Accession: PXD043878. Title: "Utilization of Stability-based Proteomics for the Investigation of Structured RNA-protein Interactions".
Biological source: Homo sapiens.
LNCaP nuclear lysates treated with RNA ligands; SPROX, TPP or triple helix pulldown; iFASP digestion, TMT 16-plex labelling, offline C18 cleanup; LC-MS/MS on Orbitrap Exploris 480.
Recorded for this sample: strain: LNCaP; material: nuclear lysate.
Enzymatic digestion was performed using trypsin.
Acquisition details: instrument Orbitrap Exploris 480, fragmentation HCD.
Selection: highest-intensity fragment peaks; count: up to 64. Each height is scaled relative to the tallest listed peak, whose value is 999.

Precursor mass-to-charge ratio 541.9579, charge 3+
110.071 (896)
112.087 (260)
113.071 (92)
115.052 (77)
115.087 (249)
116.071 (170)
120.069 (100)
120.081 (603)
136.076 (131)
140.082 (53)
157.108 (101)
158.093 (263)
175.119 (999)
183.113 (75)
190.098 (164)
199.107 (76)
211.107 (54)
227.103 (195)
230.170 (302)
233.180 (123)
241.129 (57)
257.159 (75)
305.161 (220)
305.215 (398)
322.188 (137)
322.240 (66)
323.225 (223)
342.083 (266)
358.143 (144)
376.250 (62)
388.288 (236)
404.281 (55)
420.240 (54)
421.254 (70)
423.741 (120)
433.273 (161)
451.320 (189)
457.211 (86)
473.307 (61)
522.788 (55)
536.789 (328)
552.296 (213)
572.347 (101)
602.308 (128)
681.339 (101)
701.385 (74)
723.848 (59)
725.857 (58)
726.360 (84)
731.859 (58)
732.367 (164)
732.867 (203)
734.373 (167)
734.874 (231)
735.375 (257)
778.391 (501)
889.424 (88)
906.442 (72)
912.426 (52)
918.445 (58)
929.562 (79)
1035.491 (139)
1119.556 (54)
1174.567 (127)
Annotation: 175.12 [y1]; 322.19 [y2]; 421.25 [y3]; 552.30 [y4]; 681.34 [y5]; 778.39 [y6]; 906.44 [y7]; 1035.49 [y8]; 433.27 [b1]; 423.74 [b4++]; 536.79 [b6++]; 602.31 [b7++]; 157.11 [y1-H2O]; 158.09 [y1-NH3]; 305.16 [y2-NH3]; 889.42 [y7-NH3]; 1174.57 [y9-NH3]; 572.35 [b2-NH3]; 701.39 [b3-NH3]; 358.14 [int. PEM]; 457.21 [int. PEMV]; 112.09 [R-NH3 immonium]; 120.08 [F immonium]; 305.22 [tag ion]
What it could be:
- [TMTpro]-QREQPEMVFR, firm
Molecular formula: C64[13C]7H115N19[15N]2O20S; Bond coverage: 9 of 9; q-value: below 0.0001; From protein: Protein transport protein Sec24D (SEC24D, O94855); Species: Homo sapiens; Observed mass: 1622.852 Da; Order not shown by the fragments: none